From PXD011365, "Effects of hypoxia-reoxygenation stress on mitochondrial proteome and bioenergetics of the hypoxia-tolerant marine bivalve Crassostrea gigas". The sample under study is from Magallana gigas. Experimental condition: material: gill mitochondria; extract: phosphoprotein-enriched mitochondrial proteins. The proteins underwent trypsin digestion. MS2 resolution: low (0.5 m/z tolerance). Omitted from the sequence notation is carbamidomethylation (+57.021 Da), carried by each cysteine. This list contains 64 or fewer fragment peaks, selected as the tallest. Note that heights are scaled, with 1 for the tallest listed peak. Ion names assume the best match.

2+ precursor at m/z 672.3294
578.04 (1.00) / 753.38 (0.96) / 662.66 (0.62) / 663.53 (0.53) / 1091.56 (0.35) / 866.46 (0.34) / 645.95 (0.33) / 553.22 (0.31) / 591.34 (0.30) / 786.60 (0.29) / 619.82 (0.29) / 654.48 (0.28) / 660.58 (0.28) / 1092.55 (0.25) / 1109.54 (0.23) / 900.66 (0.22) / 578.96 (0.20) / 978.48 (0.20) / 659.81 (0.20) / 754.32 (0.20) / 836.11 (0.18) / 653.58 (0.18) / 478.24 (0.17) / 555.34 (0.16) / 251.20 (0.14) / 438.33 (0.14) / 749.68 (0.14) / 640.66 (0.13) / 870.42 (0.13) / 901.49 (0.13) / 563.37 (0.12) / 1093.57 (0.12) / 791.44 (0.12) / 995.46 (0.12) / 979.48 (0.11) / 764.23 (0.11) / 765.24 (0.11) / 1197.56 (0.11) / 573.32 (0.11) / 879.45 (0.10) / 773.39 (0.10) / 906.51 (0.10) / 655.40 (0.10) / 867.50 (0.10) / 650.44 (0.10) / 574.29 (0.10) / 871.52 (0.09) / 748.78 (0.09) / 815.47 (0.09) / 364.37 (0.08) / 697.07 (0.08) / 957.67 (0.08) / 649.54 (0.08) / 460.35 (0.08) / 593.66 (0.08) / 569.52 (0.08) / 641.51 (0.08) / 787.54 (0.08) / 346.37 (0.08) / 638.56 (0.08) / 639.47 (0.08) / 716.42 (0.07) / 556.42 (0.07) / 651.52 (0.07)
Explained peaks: y3 +YQK 438.33 | y4 +D 553.22 | y6 +SL 753.38 | y7 +I 866.46 | y8 +E 995.46 | y9 +N 1109.54 | y9++ 555.34 | b4 478.24 | b5 +I 591.34 | b7 +SL 791.44 | b8 +D 906.51 | b10 +YQ 1197.56 | y8-NH3 978.48 | b5-H2O 573.32 | b7-H2O 773.39 | y6 isotope 754.32 | y7 isotope 867.50 | y8-NH3 isotope 979.48
Shortlist:
1. SFNEISLDYQK (very high)
Mods: none | Chemical formula: C60H90N14O21 | Calculated monoisotopic mass: 1342.6405 Da | Error: +2.8 ppm | Explained intensity: 32% | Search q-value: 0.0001 | Precursor neutral mass: 1342.644 Da | Residues the ladder does not order: S1-F2, S6-L7, Y9-Q10